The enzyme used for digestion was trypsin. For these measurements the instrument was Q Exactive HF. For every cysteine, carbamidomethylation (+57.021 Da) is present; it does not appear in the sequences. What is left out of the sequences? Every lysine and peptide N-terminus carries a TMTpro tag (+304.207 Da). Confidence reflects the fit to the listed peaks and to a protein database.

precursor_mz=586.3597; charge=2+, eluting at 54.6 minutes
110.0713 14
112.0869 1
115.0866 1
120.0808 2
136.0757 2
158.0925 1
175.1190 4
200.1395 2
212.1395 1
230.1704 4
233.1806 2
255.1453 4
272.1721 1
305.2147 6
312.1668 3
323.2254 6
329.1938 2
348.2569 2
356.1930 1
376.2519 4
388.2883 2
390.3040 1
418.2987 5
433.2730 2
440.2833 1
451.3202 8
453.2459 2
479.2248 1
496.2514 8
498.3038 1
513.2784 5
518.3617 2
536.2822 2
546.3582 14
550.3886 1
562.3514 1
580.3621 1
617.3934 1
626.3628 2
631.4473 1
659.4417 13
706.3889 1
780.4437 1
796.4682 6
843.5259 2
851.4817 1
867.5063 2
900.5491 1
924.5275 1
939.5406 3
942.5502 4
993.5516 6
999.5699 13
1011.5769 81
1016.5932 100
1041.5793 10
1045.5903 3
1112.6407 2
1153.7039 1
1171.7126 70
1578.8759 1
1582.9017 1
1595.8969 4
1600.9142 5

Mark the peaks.
immonium R-NH3: 112.0869
y1-NH3: 158.0925
y1: 175.1190
y2-NH3: 255.1453
y2: 272.1721
intact tag: 305.2147
y3-NH3: 312.1668
y3: 329.1938
a1: 348.2569
b1: 376.2519
b2: 433.2730
y5-NH3: 496.2514
y5: 513.2784
a3: 518.3617
b3: 546.3582
y6: 626.3628
a4: 631.4473
b4: 659.4417
y8: 796.4682
b6: 843.5259
b7: 900.5491
precursor: 1171.7126

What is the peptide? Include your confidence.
{"AGLLPSGPR": "99%"}

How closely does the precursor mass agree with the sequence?
The calculated m/z equals 586.3595; accordingly, the error equals +0.3 ppm.

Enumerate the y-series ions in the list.
y1, y2, y3, y5, y6 and y8.

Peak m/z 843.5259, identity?
The peak at m/z 843.5259 is assigned to b6, which represents the first 6 residues (AGLLPS), charge 1+.

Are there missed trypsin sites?
There are none.